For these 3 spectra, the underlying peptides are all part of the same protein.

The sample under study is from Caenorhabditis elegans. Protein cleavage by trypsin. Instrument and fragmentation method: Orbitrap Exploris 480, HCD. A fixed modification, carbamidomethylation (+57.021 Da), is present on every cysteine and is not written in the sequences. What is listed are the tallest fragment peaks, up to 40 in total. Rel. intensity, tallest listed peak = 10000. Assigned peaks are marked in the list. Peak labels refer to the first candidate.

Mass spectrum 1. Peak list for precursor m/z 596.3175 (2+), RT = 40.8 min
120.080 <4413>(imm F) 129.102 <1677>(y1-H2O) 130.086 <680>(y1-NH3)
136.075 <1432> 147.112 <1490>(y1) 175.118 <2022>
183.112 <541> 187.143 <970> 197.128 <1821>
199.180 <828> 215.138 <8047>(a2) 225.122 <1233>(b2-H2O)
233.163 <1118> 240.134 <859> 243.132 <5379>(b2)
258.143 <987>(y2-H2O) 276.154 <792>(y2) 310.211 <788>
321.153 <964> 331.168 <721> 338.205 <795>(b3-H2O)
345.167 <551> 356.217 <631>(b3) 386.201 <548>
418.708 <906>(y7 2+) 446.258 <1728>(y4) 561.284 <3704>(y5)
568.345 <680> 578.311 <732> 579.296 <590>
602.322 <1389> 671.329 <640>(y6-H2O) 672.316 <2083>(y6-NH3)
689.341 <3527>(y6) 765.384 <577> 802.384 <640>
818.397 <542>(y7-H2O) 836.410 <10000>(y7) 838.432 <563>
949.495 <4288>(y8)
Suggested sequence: ELIFQDGIEK (99%)

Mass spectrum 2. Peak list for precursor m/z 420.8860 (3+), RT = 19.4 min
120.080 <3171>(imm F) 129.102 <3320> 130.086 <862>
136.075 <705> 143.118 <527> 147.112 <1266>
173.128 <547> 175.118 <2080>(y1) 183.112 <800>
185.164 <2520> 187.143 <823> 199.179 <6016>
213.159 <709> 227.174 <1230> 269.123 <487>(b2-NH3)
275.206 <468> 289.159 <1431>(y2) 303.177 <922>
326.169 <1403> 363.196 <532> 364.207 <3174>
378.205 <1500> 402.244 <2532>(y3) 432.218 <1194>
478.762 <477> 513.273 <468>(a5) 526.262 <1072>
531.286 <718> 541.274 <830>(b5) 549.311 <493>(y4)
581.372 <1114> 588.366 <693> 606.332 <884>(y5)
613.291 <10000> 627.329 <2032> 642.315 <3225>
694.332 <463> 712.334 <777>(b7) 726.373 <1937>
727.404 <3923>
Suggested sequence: ERPSANGFINR (99%)

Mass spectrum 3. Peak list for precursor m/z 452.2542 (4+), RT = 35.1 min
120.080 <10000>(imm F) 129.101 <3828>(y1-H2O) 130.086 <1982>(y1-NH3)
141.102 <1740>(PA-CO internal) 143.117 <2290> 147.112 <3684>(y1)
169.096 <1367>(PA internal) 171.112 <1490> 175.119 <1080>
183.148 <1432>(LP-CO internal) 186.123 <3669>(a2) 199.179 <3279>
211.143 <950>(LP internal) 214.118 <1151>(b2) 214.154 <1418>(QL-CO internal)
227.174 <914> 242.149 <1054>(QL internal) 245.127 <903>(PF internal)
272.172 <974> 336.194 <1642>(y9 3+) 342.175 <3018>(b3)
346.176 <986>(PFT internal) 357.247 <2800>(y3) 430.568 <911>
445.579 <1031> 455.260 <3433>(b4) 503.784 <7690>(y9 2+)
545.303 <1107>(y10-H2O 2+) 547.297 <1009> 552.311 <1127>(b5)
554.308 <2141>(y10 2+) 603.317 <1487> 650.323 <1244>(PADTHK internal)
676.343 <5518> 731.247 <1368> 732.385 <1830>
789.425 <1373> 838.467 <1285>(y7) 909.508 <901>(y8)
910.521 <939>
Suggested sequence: NVQLPFTPADTHKPIK (99%)

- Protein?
  MUTator (mut-16, O62011).

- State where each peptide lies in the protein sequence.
  NVQLPFTPADTHKPIK (659-674), ERPSANGFINR (688-698), ELIFQDGIEK (977-986).

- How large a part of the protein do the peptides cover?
  Covered residues: 37/1054 (4%).